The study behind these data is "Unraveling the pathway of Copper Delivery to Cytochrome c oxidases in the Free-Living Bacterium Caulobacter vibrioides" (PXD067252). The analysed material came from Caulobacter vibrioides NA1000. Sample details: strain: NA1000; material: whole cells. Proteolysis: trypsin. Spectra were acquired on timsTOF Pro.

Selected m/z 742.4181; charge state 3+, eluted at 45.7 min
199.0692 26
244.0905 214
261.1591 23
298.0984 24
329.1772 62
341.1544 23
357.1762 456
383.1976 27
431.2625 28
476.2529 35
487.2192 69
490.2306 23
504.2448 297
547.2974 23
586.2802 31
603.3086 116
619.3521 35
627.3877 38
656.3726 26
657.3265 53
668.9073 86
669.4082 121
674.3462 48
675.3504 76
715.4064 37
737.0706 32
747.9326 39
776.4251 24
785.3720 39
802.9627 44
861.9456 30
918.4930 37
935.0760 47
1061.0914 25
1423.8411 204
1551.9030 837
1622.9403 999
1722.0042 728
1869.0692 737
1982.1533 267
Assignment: NELFVAGASPFPVLRPILER 0.90
Molecular formula: C104H165N27O27 | Calculated monoisotopic mass: 2224.2368 Da | Explained intensity: 92% | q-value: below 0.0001 | From protein: Aminopeptidase (CCNA_02588, A0A0H3CB14) | Protein's organism: Caulobacter vibrioides | Residues the ladder does not order: N1-E2, P10-R15, P16-R20
Ions assigned:
b2 244.0905
internal LF 261.1591
a3 329.1772
b3 357.1762
internal LFVA 431.2625
a4 476.2529
b4-NH3 487.2192
b4 504.2448
b5-NH3 586.2802
b5 603.3086
y5 627.3877
b6-NH3 657.3265
y11^2+ 668.9073
y11^2+ isotope 669.4082
b6 674.3462
y13^2+ 747.9326
b8-NH3 785.3720
y15-H2O^2+ 802.9627
y12 1423.8411
y14 1551.9030
y15 1622.9403
y16 1722.0042
y17 1869.0692
y18 1982.1533